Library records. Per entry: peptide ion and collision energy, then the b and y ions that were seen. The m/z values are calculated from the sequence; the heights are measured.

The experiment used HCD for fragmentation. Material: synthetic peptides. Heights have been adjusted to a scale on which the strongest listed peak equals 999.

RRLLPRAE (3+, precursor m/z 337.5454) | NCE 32
{148.060, 180}(y1) {157.108, 240}(b2^2+)
{213.650, 50}(b3^2+) {219.098, 70}(y2)
{236.629, 40}(y4^2+) {270.192, 200}(b4^2+)
{318.719, 60}(b5^2+) {375.199, 90}(y3)
{472.251, 999}(y4) {585.336, 170}(y5)
{636.430, 40}(b5) {698.420, 100}(y6)

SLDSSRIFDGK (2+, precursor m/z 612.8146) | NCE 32
{147.113, 140}(y1) {201.123, 280}(b2)
{204.134, 979}(y2) {316.150, 110}(b3)
{319.161, 160}(y3) {455.243, 220}(y8^2+)
{466.230, 80}(y4) {512.757, 190}(y9^2+)
{569.299, 150}(y10^2+) {579.314, 30}(y5)
{646.315, 130}(b6) {735.415, 40}(y6)
{759.400, 80}(b7) {822.447, 110}(y7)
{906.468, 130}(b8) {909.479, 260}(y8)
{1021.495, 999}(b9) {1024.506, 829}(y9)
{1078.516, 160}(b10)

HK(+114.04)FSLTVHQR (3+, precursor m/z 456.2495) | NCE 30
{175.119, 160}(y1) {220.622, 420}(y3^2+)
{270.156, 120}(y4^2+) {303.178, 270}(y2)
{307.656, 30}(b4^2+) {320.680, 140}(y5^2+)
{364.198, 20}(b5^2+) {377.222, 50}(y6^2+)
{380.204, 150}(b2) {414.722, 100}(b6^2+)
{420.738, 40}(y7^2+) {440.236, 999}(y3)
{464.256, 20}(b7^2+) {494.272, 70}(y8^2+)
{527.273, 50}(b3) {532.785, 30}(b8^2+)
{539.305, 529}(y4) {596.815, 20}(b9^2+)
{614.305, 100}(b4) {615.341, 80}(y9^2+)
{640.353, 519}(y5) {727.389, 120}(b5)
{753.437, 70}(y6) {828.436, 120}(b6)
{840.469, 90}(y7) {927.505, 60}(b7)
{987.537, 40}(y8)

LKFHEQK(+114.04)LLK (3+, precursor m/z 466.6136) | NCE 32
{147.113, 629}(y1) {242.186, 200}(b2)
{260.197, 420}(y2) {263.660, 50}(b4^2+)
{328.182, 40}(b5^2+) {373.281, 180}(y3)
{389.255, 50}(b3) {392.211, 30}(b6^2+)
{505.293, 989}(y7^2+) {513.280, 240}(b7^2+)
{526.314, 90}(b4) {569.822, 260}(b8^2+)
{578.827, 999}(y8^2+) {615.419, 170}(y4)
{626.364, 30}(b9^2+) {642.875, 999}(y9^2+)
{655.356, 40}(b5) {743.477, 160}(y5)
{783.415, 40}(b6) {872.520, 400}(y6)
{1009.579, 140}(y7) {1025.553, 80}(b7)
{1138.637, 70}(b8) {1156.647, 60}(y8)

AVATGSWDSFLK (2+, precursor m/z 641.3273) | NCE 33
{147.113, 100}(y1) {171.113, 899}(b2)
{242.150, 240}(b3) {260.197, 90}(y2)
{343.198, 60}(b4) {407.265, 110}(y3)
{494.297, 320}(y4) {520.756, 40}(y9^2+)
{609.324, 230}(y5) {795.404, 270}(y6)
{882.436, 250}(y7) {939.457, 869}(y8)
{1040.505, 569}(y9) {1111.542, 999}(y10)

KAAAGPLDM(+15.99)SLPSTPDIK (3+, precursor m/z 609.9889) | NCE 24
{147.113, 20}(y1) {260.197, 60}(y2)
{271.176, 10}(b3) {342.214, 30}(b4)
{362.703, 10}(b8^2+) {379.208, 230}(y7^2+)
{399.235, 20}(b5) {435.750, 10}(y8^2+)
{436.221, 60}(b9^2+) {472.277, 50}(y4)
{479.737, 110}(b10^2+) {536.279, 40}(b11^2+)
{573.324, 20}(y5) {609.372, 40}(b7)
{660.356, 20}(y6) {724.399, 50}(b8)
{757.409, 999}(y7) {870.493, 20}(y8)
{871.434, 20}(b9) {957.525, 30}(y9)
{958.466, 150}(b10) {1071.550, 80}(b11)

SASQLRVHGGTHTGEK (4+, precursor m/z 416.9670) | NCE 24
{147.113, 20}(y1) {159.076, 120}(b2)
{333.177, 20}(y3) {393.539, 10}(y11^3+)
{393.691, 30}(y8^2+) {411.215, 10}(b12^3+)
{431.234, 70}(y12^3+) {434.225, 40}(y4)
{462.220, 20}(y9^2+) {473.920, 50}(y13^3+)
{497.265, 150}(b10^2+) {502.931, 999}(y14^3+)
{506.918, 20}(b15^3+) {526.610, 180}(y15^3+)
{616.318, 10}(b12^2+) {646.347, 50}(y12^2+)
{786.374, 30}(y8)

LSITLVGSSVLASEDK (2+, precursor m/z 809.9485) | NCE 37
{147.113, 134}(y1) {201.123, 515}(b2)
{262.140, 422}(y2) {314.207, 227}(b3)
{391.182, 165}(y3) {415.255, 412}(b4)
{478.214, 824}(y4) {528.339, 41}(b5)
{549.251, 793}(y5) {627.408, 21}(b6)
{662.336, 577}(y6) {761.404, 144}(y7)
{848.436, 185}(y8) {935.468, 196}(y9)
{992.490, 999}(y10) {1091.558, 628}(y11)
{1204.642, 175}(y12) {1305.690, 165}(y13)

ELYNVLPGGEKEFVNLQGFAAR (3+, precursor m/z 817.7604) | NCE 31
{175.119, 50}(y1) {243.134, 150}(b2)
{246.156, 20}(y2) {317.193, 50}(y3)
{406.197, 30}(b3) {464.262, 30}(y4)
{520.240, 60}(b4) {521.283, 150}(y5)
{619.309, 100}(b5) {649.342, 160}(y6)
{690.375, 40}(y12^2+) {732.393, 30}(b6)
{762.426, 90}(y7) {783.407, 40}(y14^2+)
{811.918, 60}(y15^2+) {845.428, 40}(b15^2+)
{860.444, 999}(y16^2+) {876.469, 260}(y8)
{916.986, 300}(y17^2+) {966.521, 30}(y18^2+)
{975.537, 120}(y9) {1023.542, 60}(y19^2+)
{1105.074, 40}(y20^2+) {1122.605, 160}(y10)
{1251.648, 150}(y11) {1379.743, 50}(y12)
{1622.828, 20}(y15) {1719.881, 60}(y16)

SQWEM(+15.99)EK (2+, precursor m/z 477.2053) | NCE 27
{147.113, 30}(y1) {216.098, 500}(b2)
{276.155, 30}(y2) {369.660, 20}(y5^2+)
{402.177, 20}(b3) {423.191, 110}(y3)
{433.689, 20}(y6^2+) {552.233, 180}(y4)
{738.313, 999}(y5)